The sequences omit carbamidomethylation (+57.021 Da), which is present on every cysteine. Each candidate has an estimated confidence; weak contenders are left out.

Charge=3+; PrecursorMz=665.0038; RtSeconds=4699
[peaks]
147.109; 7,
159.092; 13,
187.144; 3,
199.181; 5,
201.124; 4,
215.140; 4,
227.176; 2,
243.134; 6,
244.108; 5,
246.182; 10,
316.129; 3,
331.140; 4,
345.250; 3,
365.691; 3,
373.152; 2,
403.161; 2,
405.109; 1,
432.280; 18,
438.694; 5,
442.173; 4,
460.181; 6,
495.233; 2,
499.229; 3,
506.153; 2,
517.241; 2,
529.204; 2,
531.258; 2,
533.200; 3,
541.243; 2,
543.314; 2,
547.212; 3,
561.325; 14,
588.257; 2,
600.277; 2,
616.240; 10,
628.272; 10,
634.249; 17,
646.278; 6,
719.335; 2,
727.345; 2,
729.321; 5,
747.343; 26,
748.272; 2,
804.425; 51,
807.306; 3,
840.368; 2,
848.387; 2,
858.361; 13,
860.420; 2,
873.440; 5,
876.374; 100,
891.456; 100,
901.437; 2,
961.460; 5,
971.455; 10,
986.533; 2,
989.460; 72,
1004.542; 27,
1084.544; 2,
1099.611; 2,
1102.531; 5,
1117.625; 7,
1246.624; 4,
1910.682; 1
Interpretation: KCDETLELLSGWESVVK
Est. probability: 0.99
Theoretical neutral mass: 1991.9874 Da; Error: +1.1 ppm; Share of listed intensity explained: 91%; Protein match: NAD(P)-binding protein (SMACR_08709, A0A8S8ZPM6); Residues: 282-298; Protein's organism: Sordaria macrospora
What each peak is: {"imm. W": 159.092, "int(TL-CO)": 187.144, "int(LL-CO)": 199.181, "int(LS)": 201.124, "int(TL)": 215.140, "int(LL)": 227.176, "int(LE)": 243.134, "int(GW)": 244.108, "y2": 246.182, "int(WE)": 316.129, "int(SGW)": 331.140, "y3": 345.250, "y6-NH3++": 365.691, "int(GWE)": 373.152, "int(WES)": 403.161, "int(CDE)": 405.109, "y4": 432.280, "b7++": 438.694, "int(SGWE)": 460.181, "b8++": 495.233, "int(CDET)": 506.153, "b4": 533.200, "y5-H2O": 543.314, "y5": 561.325, "b5-H2O": 616.240, "b5": 634.249, "a6": 719.335, "b6-H2O": 729.321, "b6": 747.343, "y7": 804.425, "a7": 848.387, "b7-H2O": 858.361, "y8-H2O": 873.440, "b7": 876.374, "y8": 891.456, "a8": 961.460, "b8-H2O": 971.455, "y9-H2O": 986.533, "b8": 989.460, "y9": 1004.542, "b9-H2O": 1084.544, "y10-H2O": 1099.611, "b9": 1102.531, "y10": 1117.625}

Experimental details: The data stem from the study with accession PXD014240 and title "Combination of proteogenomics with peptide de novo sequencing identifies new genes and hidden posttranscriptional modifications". The sample is from Sordaria macrospora. Sample conditions: strain: R19027 (wild type); genotype: wild type; genome: PRJNA391581; material: mycelium; time: 7 days; medium: BMM liquid medium; method: trypsin digestion, pH 8. enzyme=trypsin.